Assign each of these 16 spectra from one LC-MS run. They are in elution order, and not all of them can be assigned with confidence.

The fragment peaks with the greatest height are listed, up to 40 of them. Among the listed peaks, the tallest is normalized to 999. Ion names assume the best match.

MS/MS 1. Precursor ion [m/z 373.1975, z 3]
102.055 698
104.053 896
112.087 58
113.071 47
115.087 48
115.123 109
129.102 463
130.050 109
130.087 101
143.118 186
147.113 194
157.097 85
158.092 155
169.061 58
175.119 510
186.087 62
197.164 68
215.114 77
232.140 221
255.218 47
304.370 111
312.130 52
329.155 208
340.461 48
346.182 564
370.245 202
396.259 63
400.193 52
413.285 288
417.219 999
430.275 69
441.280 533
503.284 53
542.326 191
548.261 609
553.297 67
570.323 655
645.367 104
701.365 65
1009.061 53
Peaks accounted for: 102.055 (imm. E), 104.053 (imm. M), 112.087 (imm. R-NH3), 115.123 (a1), 158.092 (y1-NH3), 175.119 (y1), 186.087 (int(NA)), 215.114 (y2-NH3), 232.140 (y2), 329.155 (y3-NH3), 346.182 (y3), 370.245 (b3), 400.193 (y4-NH3), 413.285 (a4), 417.219 (y4), 441.280 (b4), 542.326 (a5), 548.261 (y5), 553.297 (b5-NH3), 570.323 (b5), 701.365 (b6)
Proposed peptides:
1. K(+14.02)LNAEMANGR [high, 85%]
2. something else [very low, 15%]
Formula: C45H80N16O15S
Share of listed intensity explained: 79%
Cleavages seen: 7 of 9
Observed mass: 1116.571 Da
Residues whose order the peaks leave open: K1-N3

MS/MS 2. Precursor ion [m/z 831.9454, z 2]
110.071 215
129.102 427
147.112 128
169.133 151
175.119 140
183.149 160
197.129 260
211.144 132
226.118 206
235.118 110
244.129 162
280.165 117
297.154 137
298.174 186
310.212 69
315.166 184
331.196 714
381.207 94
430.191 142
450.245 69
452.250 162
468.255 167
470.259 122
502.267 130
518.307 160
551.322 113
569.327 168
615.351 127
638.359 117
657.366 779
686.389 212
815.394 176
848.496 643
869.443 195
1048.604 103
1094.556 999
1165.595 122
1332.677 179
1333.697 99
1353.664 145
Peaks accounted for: 110.071 (imm. H), 129.102 (y1-H2O), 147.112 (y1), 226.118 (b2-H2O), 244.129 (b2), 280.165 (int(TVP-H2O)), 297.154 (b3-H2O), 298.174 (int(TVP)), 310.212 (int(VPI)), 315.166 (b3), 331.196 (y3), 430.191 (b4), 450.245 (y4-H2O), 468.255 (y4), 518.307 (int(PIGIH)), 638.359 (y6), 815.394 (b8), 848.496 (y8), 1048.604 (y10), 1332.677 (b13)
Proposed peptides:
1. DKAN(+0.98)GQTVPIGIHPSK [very high, 98%]
Formula: C72H119N21O24
Share of listed intensity explained: 49%
Cleavages seen: 9 of 15
Observed mass: 1661.876 Da
Residues whose order the peaks leave open: D1-K2, G5-Q6, T7-V8, P9-I10, G11-I12, P14-S15

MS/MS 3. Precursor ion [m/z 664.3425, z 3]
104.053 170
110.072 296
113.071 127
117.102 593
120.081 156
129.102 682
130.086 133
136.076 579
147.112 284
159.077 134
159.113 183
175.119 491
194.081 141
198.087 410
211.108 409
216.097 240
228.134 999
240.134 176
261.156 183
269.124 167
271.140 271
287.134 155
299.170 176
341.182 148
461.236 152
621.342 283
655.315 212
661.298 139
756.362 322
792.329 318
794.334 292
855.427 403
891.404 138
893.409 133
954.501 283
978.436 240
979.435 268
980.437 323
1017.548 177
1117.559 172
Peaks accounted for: 110.072 (imm. H), 129.102 (y1-H2O), 130.086 (y1-NH3), 136.076 (imm. Y), 147.112 (y1), 159.077 (int(AS)), 198.087 (int(NT-H2O)), 211.108 (b2-NH3), 216.097 (int(NT)), 228.134 (b2), 261.156 (y2), 269.124 (int(QAS-H2O)), 287.134 (int(QAS)), 299.170 (b3), 461.236 (y4), 655.315 (y6), 756.362 (y7), 855.427 (y8), 954.501 (y9), 1117.559 (y10)
Proposed peptides:
1. VQASVTANTYVVTGHAENK at M+2 [very high, 98%]
Formula: C85H137N25O30
Share of listed intensity explained: 57%
Cleavages seen: 10 of 18
From protein: Nascent polypeptide-associated complex subunit beta (PCOR1329_LOCUS74879, A0ABN9XA52)
Observed mass: 1990.006 Da (M+2 peak)
Residues whose order the peaks leave open: V1-Q2, S4-T9, G14-H15, A16-E17

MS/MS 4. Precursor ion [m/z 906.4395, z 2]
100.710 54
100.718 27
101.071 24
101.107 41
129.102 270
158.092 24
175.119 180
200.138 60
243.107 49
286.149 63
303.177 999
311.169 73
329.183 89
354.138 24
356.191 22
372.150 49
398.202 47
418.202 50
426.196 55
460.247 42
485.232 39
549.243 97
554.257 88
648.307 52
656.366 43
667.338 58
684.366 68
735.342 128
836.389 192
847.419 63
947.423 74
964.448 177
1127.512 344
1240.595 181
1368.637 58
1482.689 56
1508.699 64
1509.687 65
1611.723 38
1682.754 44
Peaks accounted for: 101.071 (imm. Q), 101.107 (a1), 158.092 (y1-NH3), 175.119 (y1), 200.138 (b2), 286.149 (y2-NH3), 303.177 (y2), 311.169 (b3-H2O), 329.183 (b3), 418.202 (y3), 426.196 (b4-NH3), 1368.637 (y11), 1482.689 (y12), 1508.699 (b13), 1611.723 (y13), 1682.754 (y14)
Proposed peptides:
1. KAENALYQQSIM(+15.99)DQR at M+1 [very high, 99%]
Formula: C75H123N23O27S
Share of listed intensity explained: 46%
Cleavages seen: 7 of 14
From protein: Cilia- and flagella-associated protein 157 (PCOR1329_LOCUS83667, A0ABN9Y9A2)
Observed mass: 1810.864 Da (M+1 peak)
Residues whose order the peaks leave open: A5-M12

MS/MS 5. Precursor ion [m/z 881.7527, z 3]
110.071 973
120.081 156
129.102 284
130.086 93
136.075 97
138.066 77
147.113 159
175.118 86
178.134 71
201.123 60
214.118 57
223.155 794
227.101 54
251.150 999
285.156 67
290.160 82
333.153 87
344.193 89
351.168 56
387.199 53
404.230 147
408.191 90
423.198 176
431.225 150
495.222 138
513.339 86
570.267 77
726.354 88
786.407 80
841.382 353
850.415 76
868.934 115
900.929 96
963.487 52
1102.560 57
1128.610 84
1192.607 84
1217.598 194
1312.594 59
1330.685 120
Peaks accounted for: 110.071 (imm. H), 120.081 (imm. F), 129.102 (y1-H2O), 130.086 (y1-NH3), 147.113 (y1), 201.123 (int(LS)), 223.155 (a2), 227.101 (int(PE)), 251.150 (b2), 290.160 (b3-H2O), 344.193 (y4-CH4SO), 351.168 (y3), 408.191 (y4), 423.198 (b4), 431.225 (y5-CH4SO), 495.222 (y5), 570.267 (b5), 726.354 (b7), 786.407 (y8-CH4SO), 841.382 (b8), 850.415 (y8), 868.934 (y17-CH4SO 2+), 900.929 (y17 2+), 963.487 (y9), 1192.607 (y11)
Proposed peptides:
1. HLGDFGVDPESASHTQINQLSGGM(+15.99)K at M+2 [very high, 99%]
Formula: C111H173N33O40S
Share of listed intensity explained: 80%
Cleavages seen: 12 of 24
Observed mass: 2642.236 Da (M+2 peak)
Residues whose order the peaks leave open: H1-L2, G3-D4, G6-V7, P9-H14, T15-Q16, N18-L20, G23-M24

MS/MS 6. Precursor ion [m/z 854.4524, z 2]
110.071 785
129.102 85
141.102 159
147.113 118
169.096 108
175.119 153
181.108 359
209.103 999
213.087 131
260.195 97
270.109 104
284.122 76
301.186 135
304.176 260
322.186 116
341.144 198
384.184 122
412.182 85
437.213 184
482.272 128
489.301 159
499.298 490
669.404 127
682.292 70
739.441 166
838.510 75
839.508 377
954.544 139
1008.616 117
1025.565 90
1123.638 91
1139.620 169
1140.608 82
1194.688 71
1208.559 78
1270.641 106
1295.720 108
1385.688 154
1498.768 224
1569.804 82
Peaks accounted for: 110.071 (imm. H), 129.102 (y1-H2O), 141.102 (a2), 147.113 (y1), 169.096 (b2), 260.195 (y2), 270.109 (int(PDG)), 284.122 (b3), 341.144 (b4), 384.184 (a5), 412.182 (b5), 489.301 (y4), 739.441 (y6), 838.510 (y7), 839.508 (y7 isotope), 1008.616 (y9), 1123.638 (y10), 1194.688 (y11), 1295.720 (y12)
Proposed peptides:
1. APDGATADGLVHITQIK at M+1 [high, 90%]
Formula: C74H123N21O25
Share of listed intensity explained: 42%
Cleavages seen: 12 of 16
Observed mass: 1706.890 Da (M+1 peak)
Residues whose order the peaks leave open: A1-P2, G9-L10, H12-I13, T14-Q15

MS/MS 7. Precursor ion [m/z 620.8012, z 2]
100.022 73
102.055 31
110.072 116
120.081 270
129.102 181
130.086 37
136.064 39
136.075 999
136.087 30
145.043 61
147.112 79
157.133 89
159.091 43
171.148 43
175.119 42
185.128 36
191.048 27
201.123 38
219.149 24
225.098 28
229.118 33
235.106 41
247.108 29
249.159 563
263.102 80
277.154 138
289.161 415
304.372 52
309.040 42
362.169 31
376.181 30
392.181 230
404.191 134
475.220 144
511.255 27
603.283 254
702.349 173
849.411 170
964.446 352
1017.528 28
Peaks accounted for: 120.081 (imm. F), 136.075 (imm. Y), 175.119 (y1), 201.123 (int(LD-CO)), 229.118 (int(LD)), 235.106 (int(DF-CO)), 249.159 (a2), 263.102 (int(DF)), 277.154 (b2), 289.161 (y3), 362.169 (int(DFV)), 392.181 (b3), 404.191 (y4), 475.220 (y5), 603.283 (y6), 702.349 (y7), 849.411 (y8), 964.446 (y9)
Proposed peptides:
1. YLDFVQAN(+0.98)GGR [very high, 99%]
Formula: C55H81N15O18
Share of listed intensity explained: 78%
Cleavages seen: 8 of 10
Observed mass: 1239.588 Da
Residues whose order the peaks leave open: Y1-L2

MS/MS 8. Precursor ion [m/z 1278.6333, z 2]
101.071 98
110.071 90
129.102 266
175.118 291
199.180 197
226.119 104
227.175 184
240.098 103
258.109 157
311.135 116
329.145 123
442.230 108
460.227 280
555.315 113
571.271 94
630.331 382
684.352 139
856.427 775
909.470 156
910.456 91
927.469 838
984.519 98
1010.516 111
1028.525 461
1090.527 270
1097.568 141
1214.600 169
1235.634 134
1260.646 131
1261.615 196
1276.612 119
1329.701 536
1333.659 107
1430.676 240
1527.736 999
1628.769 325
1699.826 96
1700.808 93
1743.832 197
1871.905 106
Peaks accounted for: 101.071 (imm. Q), 175.118 (y1), 199.180 (a2), 227.175 (b2), 240.098 (int(EQ-H2O)), 258.109 (int(EQ)), 311.135 (int(EQA-H2O)), 329.145 (int(EQA)), 442.230 (int(LEQA)), 460.227 (y4), 555.315 (b5), 630.331 (y6), 684.352 (b6), 856.427 (y8), 909.470 (b8-H2O), 910.456 (b8-NH3), 927.469 (b8), 1010.516 (b9-H2O), 1028.525 (b9), 1090.527 (y10), 1276.612 (y11), 1430.676 (y13), 1527.736 (y14), 1699.826 (b15), 1871.905 (y17)
Proposed peptides:
1. LLEQAEKDTPPGWYAPEGIGNNR at M+1 [very high, 99%]
Formula: C113H171N31O37
Share of listed intensity explained: 71%
Cleavages seen: 12 of 22
From protein: Uncharacterized protein (PCOR1329_LOCUS12126, A0ABN9QI21)
Observed mass: 2555.252 Da (M+1 peak)
Residues whose order the peaks leave open: E3-A5, K7-D8, P11-G12, Y14-A15, P16-E17, G18-I19, G20-N22

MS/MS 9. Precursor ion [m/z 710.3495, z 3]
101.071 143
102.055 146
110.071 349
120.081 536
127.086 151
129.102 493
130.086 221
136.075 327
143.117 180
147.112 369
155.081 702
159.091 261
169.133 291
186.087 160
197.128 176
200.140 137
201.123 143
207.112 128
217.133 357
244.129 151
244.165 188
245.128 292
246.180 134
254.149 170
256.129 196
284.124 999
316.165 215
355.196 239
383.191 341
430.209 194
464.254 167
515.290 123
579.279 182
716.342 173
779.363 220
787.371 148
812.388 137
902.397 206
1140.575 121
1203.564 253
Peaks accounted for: 102.055 (imm. E), 110.071 (imm. H), 120.081 (imm. F), 129.102 (y1-H2O), 130.086 (y1-NH3), 147.112 (y1), 169.133 (a2), 197.128 (b2), 246.180 (y2), 254.149 (b3), 284.124 (int(PGE)), 316.165 (int(PFA)), 355.196 (a4), 383.191 (b4), 430.209 (int(PFAN)), 464.254 (y4), 579.279 (y5), 716.342 (y6), 787.371 (y7), 812.388 (b8), 902.397 (y8), 1203.564 (y11)
Proposed peptides:
1. VPGEPFANLSTLDAHDAM(+15.99)VK at M+1 [high, 95%]
Formula: C93H146N24O31S
Share of listed intensity explained: 61%
Cleavages seen: 12 of 19
Observed mass: 2128.027 Da (M+1 peak)
Residues whose order the peaks leave open: V1-P2, P5-N8, S10-L12, A17-M18

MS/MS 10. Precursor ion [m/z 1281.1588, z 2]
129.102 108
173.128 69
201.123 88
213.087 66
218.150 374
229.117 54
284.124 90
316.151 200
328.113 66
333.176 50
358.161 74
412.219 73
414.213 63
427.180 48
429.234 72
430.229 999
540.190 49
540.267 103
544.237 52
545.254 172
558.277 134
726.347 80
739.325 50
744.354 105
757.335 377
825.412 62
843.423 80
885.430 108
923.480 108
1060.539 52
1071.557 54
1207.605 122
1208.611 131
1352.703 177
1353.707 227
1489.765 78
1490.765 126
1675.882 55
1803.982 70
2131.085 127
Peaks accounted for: 129.102 (y1-H2O), 173.128 (a2), 201.123 (b2), 213.087 (int(PD)), 218.150 (y2), 229.117 (int(ID)), 284.124 (int(PDA)), 316.151 (b3), 328.113 (int(PDD)), 333.176 (y3), 358.161 (int(DLE)), 412.219 (y4-H2O), 414.213 (int(WVQ)), 429.234 (b4), 430.229 (y4), 540.190 (int(PDDPD)), 540.267 (b5-H2O), 544.237 (int(DLEW)), 545.254 (y5), 558.277 (b5), 726.347 (b6-H2O), 739.325 (y7-H2O), 744.354 (b6), 757.335 (y7), 825.412 (b7-H2O), 843.423 (b7), 885.430 (y8), 1207.605 (b10), 1208.611 (b10 isotope), 1352.703 (y13), 1353.707 (y13 isotope), 1489.765 (y14), 1490.765 (y14 isotope), 2131.085 (y19)
Proposed peptides:
1. SIDLEWVQVHPTGLVKPDDPDAK at M+2 [moderate, 70%]
2. SIDLEWVQ(+0.98)VHPTGLVKPDDPDAK at M+1 [very low, 30%]
A deamidated peptide is hard to tell from a heavier isotope of the unmodified one.
Observed mass: 2560.303 Da (M+2 peak)

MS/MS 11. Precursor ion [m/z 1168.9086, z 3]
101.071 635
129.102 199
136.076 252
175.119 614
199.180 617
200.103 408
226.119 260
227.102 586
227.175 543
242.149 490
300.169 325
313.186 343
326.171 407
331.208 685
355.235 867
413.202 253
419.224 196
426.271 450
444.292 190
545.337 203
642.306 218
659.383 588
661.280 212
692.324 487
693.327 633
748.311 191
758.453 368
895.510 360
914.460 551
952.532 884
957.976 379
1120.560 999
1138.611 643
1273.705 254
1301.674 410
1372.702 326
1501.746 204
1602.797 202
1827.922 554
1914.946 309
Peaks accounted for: 101.071 (imm. Q), 136.076 (imm. Y), 175.119 (y1), 199.180 (a2), 200.103 (int(QA)), 226.119 (int(PQ)), 227.102 (int(PE)), 227.175 (b2), 242.149 (int(LQ)), 313.186 (int(LQA)), 326.171 (int(PEV)), 331.208 (y3), 355.235 (b3), 413.202 (int(PEVS)), 426.271 (b4), 444.292 (y4), 545.337 (y5), 659.383 (y6), 758.453 (y7), 895.510 (y8), 914.460 (y16 2+), 952.532 (y9), 957.976 (y17 2+), 1120.560 (y20 2+), 1138.611 (y10), 1301.674 (y11), 1372.702 (y12), 1501.746 (y13), 1602.797 (y14), 1827.922 (y16), 1914.946 (y17)
Proposed peptides:
1. ILQASTSEVYGDPEVSPQTEAYWGHVNTIGVR at M+1 [very high, 99%]
Formula: C155H235N41O52
Share of listed intensity explained: 84%
Cleavages seen: 19 of 31
From protein: UDP-glucuronate decarboxylase (PCOR1329_LOCUS77426, A0ABN9XNA1)
Observed mass: 3503.704 Da (M+1 peak)
Residues whose order the peaks leave open: S5-D12, P13-V15, P17-Q18, G30-V31

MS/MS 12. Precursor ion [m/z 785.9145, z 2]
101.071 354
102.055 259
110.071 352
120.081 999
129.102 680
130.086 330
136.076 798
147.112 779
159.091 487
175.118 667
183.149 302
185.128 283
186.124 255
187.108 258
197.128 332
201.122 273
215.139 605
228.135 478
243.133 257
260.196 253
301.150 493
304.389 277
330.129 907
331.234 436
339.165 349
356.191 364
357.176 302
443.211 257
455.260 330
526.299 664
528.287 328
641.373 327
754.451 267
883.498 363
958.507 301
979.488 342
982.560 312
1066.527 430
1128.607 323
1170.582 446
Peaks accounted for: 101.071 (imm. Q), 102.055 (a1), 129.102 (y1-H2O), 130.086 (y1-NH3), 147.112 (y1), 159.091 (imm. W), 260.196 (y2), 330.129 (b3), 331.234 (y3), 443.211 (b4), 958.507 (y9), 1128.607 (y11)
Proposed peptides:
1. ED(+14.02)AIAVQNAWAGAIK [very low, 25%]
2. E(+14.02)DAIAVQNAWAGAIK [very low, 15%]
3. something else [low, 60%]
The peaks do not settle the modification site.
Observed mass: 1569.814 Da

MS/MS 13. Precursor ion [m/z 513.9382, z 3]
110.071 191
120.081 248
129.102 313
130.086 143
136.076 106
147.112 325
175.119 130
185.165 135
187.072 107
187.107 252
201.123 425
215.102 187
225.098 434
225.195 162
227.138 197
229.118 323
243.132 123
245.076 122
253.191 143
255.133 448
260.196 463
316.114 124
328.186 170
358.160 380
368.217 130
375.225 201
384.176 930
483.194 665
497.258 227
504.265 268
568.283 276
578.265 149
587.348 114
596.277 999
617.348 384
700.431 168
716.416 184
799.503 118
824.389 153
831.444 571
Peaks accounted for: 110.071 (imm. H), 129.102 (y1-H2O), 130.086 (y1-NH3), 147.112 (y1), 187.107 (int(DV-CO)), 201.123 (int(LD-CO)), 215.102 (int(DV)), 225.098 (int(HS)), 229.118 (int(LD)), 243.132 (int(LE)), 245.076 (int(ED)), 260.196 (y2), 328.186 (int(LDV)), 358.160 (int(LED)), 375.225 (y3), 483.194 (b5), 504.265 (y4), 568.283 (a6), 578.265 (b6-H2O), 596.277 (b6), 617.348 (y5), 716.416 (y6), 824.389 (b8), 831.444 (y7)
Proposed peptides:
1. (+43.01)-THSGGILDVLEDLK [high, 85%]
2. something else [very low, 15%]
Formula: C66H110N18O24
Share of listed intensity explained: 69%
Cleavages seen: 9 of 13
From protein: Uncharacterized protein (PCOR1329_LOCUS45258, A0ABN9U506)
Observed mass: 1538.793 Da
Residues whose order the peaks leave open: T1-G5

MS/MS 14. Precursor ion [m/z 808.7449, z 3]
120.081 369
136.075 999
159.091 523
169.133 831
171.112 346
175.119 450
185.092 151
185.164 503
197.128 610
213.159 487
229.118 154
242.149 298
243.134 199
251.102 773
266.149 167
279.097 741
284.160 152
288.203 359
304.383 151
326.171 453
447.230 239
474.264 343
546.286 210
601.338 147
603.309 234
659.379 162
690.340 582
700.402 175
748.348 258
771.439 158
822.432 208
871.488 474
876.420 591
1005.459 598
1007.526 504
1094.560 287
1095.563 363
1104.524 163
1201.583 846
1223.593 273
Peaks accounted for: 136.075 (imm. Y), 159.091 (imm. W), 169.133 (int(VP-CO)), 175.119 (y1), 185.092 (int(PS)), 185.164 (a2), 197.128 (int(VP)), 213.159 (b2), 229.118 (int(VE)), 243.134 (int(EI)), 266.149 (int(PSV-H2O)), 284.160 (int(PSV)), 288.203 (y2), 326.171 (int(PVE)), 474.264 (y4), 603.309 (y5), 659.379 (b6), 690.340 (y6), 822.432 (b7), 876.420 (y7), 1005.459 (y8), 1104.524 (y9), 1201.583 (y10)
Proposed peptides:
1. VIYPSVYVSDVPVEWSEGEIR at M+1 [very high, 99%]
Formula: C112H167N25O35
Share of listed intensity explained: 63%
Cleavages seen: 12 of 20
From protein: Uncharacterized protein (PCOR1329_LOCUS80540, A0ABN9Y1K1)
Observed mass: 2423.213 Da (M+1 peak)
Residues whose order the peaks leave open: V1-I2, Y3-V6, V8-V11, G18-E19

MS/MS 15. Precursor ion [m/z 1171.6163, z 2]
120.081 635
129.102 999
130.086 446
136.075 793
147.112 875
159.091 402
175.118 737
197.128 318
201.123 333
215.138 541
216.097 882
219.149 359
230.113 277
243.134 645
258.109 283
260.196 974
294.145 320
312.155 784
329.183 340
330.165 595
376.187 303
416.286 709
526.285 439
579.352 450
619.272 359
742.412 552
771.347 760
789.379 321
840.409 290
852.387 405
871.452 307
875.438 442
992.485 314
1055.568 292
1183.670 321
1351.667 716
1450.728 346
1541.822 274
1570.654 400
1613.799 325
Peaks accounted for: 129.102 (y1-H2O), 130.086 (y1-NH3), 136.075 (imm. Y), 147.112 (y1), 201.123 (int(LS)), 215.138 (a2), 230.113 (int(TQ)), 243.134 (b2), 258.109 (int(QE)), 260.196 (y2), 312.155 (b3-H2O), 330.165 (b3), 416.286 (y4), 526.285 (b5-H2O), 579.352 (y5), 742.412 (y6), 871.452 (y7), 1055.568 (y9), 1183.670 (y10)
Proposed peptides:
1. ELSLTQEELDKALEYYGVLK at M+1 [very high, 99%]
Formula: C106H169N23O36
Share of listed intensity explained: 53%
Cleavages seen: 10 of 19
From protein: Uncharacterized protein (PCOR1329_LOCUS62020, A0ABN9W002)
Observed mass: 2341.218 Da (M+1 peak)
Residues whose order the peaks leave open: E1-L2, L4-D10, A12-L13, G17-V18

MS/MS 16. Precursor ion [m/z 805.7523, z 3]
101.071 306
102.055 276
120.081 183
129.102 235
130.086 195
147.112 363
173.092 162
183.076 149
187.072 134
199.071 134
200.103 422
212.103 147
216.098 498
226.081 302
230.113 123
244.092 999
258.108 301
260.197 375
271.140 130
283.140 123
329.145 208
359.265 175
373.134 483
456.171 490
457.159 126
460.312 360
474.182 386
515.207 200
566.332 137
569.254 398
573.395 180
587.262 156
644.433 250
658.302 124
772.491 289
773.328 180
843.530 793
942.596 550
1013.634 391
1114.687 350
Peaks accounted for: 101.071 (imm. Q), 102.055 (imm. E), 129.102 (y1-H2O), 130.086 (y1-NH3), 147.112 (y1), 173.092 (int(TA)), 187.072 (int(AD)), 200.103 (int(AQ)), 212.103 (int(QT-H2O)), 216.098 (a2), 226.081 (b2-H2O), 230.113 (int(QT)), 244.092 (b2), 258.108 (int(QE)), 260.197 (y2), 271.140 (int(AQA)), 329.145 (int(AQE)), 359.265 (y3), 373.134 (b3), 456.171 (b4-H2O), 457.159 (b4-NH3), 460.312 (y4), 474.182 (b4), 569.254 (b5-H2O), 573.395 (y5), 587.262 (b5), 644.433 (y6), 658.302 (b6), 772.491 (y7), 773.328 (b7), 843.530 (y8), 942.596 (y9), 1013.634 (y10), 1114.687 (y11)
Proposed peptides:
1. NEETIADAQEAQTAVAQALTVLK at M+1 [very high, 98%]
Formula: C102H172N28O39
Share of listed intensity explained: 92%
Cleavages seen: 17 of 22
Observed mass: 2414.235 Da (M+1 peak)
Residues whose order the peaks leave open: N1-E2, A8-Q12

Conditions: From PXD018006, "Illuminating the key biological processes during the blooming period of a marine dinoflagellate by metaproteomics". organism=Prorocentrum donghaiense. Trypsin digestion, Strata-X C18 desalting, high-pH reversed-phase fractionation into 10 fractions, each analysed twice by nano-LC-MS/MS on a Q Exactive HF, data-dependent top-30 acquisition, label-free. Sample details: material: cells (field phytoplankton); setting: coastal sea, dinoflagellate bloom area; extract: tryptic peptides, high-pH reversed-phase fraction. The digesting enzyme was trypsin. Fragment spectra were generated by HCD and measured on Q Exactive HF.